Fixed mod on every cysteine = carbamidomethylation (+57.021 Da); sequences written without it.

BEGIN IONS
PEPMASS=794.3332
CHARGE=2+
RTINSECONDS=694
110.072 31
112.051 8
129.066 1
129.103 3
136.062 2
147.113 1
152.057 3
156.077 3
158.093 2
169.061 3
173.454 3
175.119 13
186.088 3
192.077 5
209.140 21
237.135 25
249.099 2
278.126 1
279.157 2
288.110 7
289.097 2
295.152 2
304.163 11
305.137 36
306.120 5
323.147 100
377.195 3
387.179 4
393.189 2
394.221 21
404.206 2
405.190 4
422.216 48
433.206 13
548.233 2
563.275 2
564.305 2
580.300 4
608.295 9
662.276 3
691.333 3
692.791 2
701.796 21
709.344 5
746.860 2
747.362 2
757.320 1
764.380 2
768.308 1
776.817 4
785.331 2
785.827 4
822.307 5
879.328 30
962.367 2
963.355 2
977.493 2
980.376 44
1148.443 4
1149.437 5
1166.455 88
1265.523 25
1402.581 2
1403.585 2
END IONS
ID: GQHVWTGCNDEER, probability 99%
Modified residues: only the fixed ones; Calculated mass: 1586.6532 Da; Precursor error: -0.9 ppm; Explained intensity: 90%; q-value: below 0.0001; Neutral mass: 1586.652 Da; Order not fixed by the main ion series: G1-Q2
Ions assigned: immonium H = 110.07, a2 = 158.09, b2-NH3 = 169.06, y1 = 175.12, b2 = 186.09, int(HV-CO) = 209.14, int(HV) = 237.14, a3 = 295.15, y2 = 304.16, b3-H2O = 305.14, b3-NH3 = 306.12, b3 = 323.15, a4 = 394.22, b4-H2O = 404.21, b4-NH3 = 405.19, b4 = 422.22, y3 = 433.21, y4 = 548.23, a5 = 580.30, b5 = 608.30, y5 = 662.28, b6-H2O = 691.33, y11-H2O(2+) = 692.79, y11(2+) = 701.80, b6 = 709.34, parent-H2O(2+) = 785.33, parent-NH3(2+) = 785.83, y6 = 822.31, y7 = 879.33, y8-H2O = 962.37, y8-NH3 = 963.36, y8 = 980.38, y9-H2O = 1148.44, y9-NH3 = 1149.44, y9 = 1166.46, y10 = 1265.52, y11 = 1402.58, y11 isotope = 1403.59

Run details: Sample conditions: organism: mouse cecal microbiota; treatment: 100% U-13C glucose labelling; medium: deoxygenated M9 medium with 0.3 g/L sodium thioglycolate; setting: anaerobic incubation. Protein cleavage by trypsin. The peptide ions were fragmented by HCD; the mass spectrometer was Orbitrap Fusion Lumos.